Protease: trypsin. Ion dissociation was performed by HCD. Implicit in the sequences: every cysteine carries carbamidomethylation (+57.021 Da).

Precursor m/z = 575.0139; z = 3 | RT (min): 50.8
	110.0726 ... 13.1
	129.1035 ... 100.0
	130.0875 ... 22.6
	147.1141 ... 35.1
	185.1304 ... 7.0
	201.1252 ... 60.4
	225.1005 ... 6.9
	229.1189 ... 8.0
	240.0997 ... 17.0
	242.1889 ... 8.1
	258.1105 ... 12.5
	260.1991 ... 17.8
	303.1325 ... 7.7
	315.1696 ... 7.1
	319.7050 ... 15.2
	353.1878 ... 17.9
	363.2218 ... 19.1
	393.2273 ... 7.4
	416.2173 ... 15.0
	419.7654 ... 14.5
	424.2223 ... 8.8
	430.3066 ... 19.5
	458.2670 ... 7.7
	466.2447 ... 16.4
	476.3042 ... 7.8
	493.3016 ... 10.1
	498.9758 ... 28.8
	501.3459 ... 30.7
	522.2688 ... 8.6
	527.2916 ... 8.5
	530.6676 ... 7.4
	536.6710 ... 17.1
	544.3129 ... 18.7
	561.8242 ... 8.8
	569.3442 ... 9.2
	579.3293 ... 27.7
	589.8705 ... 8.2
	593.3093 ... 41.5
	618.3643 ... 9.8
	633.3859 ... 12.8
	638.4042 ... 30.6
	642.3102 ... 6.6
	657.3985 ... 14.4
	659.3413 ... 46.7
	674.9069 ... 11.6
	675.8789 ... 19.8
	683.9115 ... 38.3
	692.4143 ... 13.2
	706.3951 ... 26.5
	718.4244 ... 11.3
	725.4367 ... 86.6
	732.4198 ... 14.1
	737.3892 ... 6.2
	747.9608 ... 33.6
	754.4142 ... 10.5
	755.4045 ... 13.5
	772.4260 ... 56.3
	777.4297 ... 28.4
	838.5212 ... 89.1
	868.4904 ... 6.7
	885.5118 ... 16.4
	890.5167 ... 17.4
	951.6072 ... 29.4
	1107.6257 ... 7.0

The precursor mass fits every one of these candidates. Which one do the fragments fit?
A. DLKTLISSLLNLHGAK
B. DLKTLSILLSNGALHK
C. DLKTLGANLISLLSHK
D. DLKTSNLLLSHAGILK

(D)

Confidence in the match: confident
Ion assignments: H immonium = 110.0726, y1-18 = 129.1035, y1-17 = 130.0875, y1 = 147.1141, a2 = 201.1252, SH internal = 225.1005, b2 = 229.1189, y2-18 = 242.1889, y2 = 260.1991, TSN internal = 303.1325, SNL internal = 315.1696, y6(2+) = 319.7050, y7(2+) = 363.2218, TSNL internal = 416.2173, y8(2+) = 419.7654, y4 = 430.3066, b4 = 458.2670, y9(2+) = 476.3042, y14(3+) = 498.9758, y5 = 501.3459, b5-18 = 527.2916, y15(3+) = 536.6710, y11(2+) = 589.8705, y12(2+) = 633.3859, y6 = 638.4042, b6-17 = 642.3102, b6 = 659.3413, y13-18(2+) = 674.9069, b13(2+) = 675.8789, y13(2+) = 683.9115, y7 = 725.4367, b14(2+) = 732.4198, y14(2+) = 747.9608, b7-18 = 754.4142, b7-17 = 755.4045, b7 = 772.4260, y8 = 838.5212, b8-17 = 868.4904, b8 = 885.5118, y9 = 951.6072